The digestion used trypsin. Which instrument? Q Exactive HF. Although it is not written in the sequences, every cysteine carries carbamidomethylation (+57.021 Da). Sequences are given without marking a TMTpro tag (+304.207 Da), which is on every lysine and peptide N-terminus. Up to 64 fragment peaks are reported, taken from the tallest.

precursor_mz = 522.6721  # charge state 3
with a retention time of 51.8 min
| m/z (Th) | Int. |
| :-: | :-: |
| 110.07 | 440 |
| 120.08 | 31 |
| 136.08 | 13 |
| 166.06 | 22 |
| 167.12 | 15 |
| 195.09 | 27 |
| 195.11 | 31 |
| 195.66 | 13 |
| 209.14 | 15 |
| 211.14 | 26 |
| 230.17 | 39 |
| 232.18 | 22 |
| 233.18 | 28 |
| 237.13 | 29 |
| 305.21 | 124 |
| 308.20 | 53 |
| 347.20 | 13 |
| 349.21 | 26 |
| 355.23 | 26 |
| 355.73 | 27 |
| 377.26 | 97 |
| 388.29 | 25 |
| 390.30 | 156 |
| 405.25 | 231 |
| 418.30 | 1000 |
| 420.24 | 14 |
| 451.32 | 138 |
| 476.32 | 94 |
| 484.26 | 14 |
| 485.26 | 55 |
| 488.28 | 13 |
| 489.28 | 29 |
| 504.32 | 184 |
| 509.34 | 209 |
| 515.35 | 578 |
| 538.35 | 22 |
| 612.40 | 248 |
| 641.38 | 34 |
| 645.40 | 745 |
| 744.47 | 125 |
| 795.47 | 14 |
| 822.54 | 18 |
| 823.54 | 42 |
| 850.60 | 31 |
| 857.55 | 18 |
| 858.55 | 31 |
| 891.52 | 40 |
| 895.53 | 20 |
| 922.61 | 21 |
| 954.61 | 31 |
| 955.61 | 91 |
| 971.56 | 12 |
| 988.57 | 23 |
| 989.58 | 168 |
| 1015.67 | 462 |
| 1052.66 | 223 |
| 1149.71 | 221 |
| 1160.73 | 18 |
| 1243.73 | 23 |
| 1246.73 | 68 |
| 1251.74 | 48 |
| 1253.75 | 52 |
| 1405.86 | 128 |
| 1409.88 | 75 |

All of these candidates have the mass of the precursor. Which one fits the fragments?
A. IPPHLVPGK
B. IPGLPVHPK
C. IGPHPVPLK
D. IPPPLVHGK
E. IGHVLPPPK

It's D: IPPPLVHGK. How many b and y ions does each candidate match? 5 for A, 3 for B, 2 for C, 9 for D and 2 for E.

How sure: near certain
Ions assigned: imm(H) (110.07) | int(PP-CO) (167.12) | int(HG) (195.09) | int(PP) (195.11) | int(VH-CO) (209.14) | int(PL) (211.14) | int(VH) (237.13) | whole tag (305.21) | int(PPL) (308.20) | a1 (390.30) | int(PPPL) (405.25) | b1 (418.30) | y1 (451.32) | int(PPPLV) (504.32) | b2 (515.35) | b3 (612.40) | int(PPPLVH) (641.38) | y3 (645.40) | y4 (744.47) | b5 (822.54) | y5 (857.55) | y6 (954.61)